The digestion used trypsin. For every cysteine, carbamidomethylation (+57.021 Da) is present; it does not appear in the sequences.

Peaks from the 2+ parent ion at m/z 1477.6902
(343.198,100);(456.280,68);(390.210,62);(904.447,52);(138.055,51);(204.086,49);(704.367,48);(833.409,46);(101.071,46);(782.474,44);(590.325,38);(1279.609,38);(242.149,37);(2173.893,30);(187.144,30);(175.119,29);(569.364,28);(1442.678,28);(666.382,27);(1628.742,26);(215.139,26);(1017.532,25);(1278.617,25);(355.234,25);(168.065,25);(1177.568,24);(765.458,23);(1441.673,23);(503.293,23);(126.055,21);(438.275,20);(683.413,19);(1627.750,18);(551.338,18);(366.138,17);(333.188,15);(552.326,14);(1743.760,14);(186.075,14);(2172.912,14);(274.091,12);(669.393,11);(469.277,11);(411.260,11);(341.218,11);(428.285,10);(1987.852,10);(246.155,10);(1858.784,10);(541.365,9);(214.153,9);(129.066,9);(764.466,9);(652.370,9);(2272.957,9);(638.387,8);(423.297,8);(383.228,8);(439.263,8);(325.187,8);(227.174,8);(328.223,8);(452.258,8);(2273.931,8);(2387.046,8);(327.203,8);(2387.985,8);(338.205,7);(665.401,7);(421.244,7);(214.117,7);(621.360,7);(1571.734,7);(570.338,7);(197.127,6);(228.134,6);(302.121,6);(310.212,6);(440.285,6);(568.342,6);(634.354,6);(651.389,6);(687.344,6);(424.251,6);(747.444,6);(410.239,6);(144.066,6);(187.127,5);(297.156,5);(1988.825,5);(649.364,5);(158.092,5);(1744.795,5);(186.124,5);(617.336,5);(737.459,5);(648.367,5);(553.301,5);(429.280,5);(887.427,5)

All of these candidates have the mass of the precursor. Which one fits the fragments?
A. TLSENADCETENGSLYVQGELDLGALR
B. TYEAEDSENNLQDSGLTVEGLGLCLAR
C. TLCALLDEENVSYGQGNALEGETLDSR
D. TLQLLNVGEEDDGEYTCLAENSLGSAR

D, namely TLQLLNVGEEDDGEYTCLAENSLGSAR. Matched b and y ions stand at 2 for A, 2 for B, 2 for C and 21 for D.

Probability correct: 99%
Matched peaks: 101.071 [immonium Q], 158.092 [y1-NH3], 175.119 [y1], 186.124 [internal NV-CO], 187.144 [a2], 197.127 [b2-H2O], 214.117 [internal NV], 214.153 [internal LQ-CO], 215.139 [b2], 227.174 [internal LL], 228.134 [internal LN], 242.149 [internal LQ], 246.155 [y2], 325.187 [b3-H2O], 327.203 [internal LNV], 333.188 [y3], 341.218 [internal LLN], 343.198 [b3], 355.234 [internal LQL], 390.210 [y4], 428.285 [a4], 438.275 [b4-H2O], 440.285 [internal LLNV], 456.280 [b4], 469.277 [internal QLLN], 503.293 [y5], 569.364 [b5], 590.325 [y6], 665.401 [b6-H2O], 666.382 [b6-NH3], 683.413 [b6], 687.344 [y7-NH3], 704.367 [y7], 764.466 [b7-H2O], 765.458 [b7-NH3], 782.474 [b7], 833.409 [y8], 887.427 [y9-NH3], 904.447 [y9], 1017.532 [y10], 1177.568 [y11], 1278.617 [y12], 1441.673 [y13], 1442.678 [y13 isotope], 1627.750 [y15], 1628.742 [y15 isotope], 2172.912 [y20]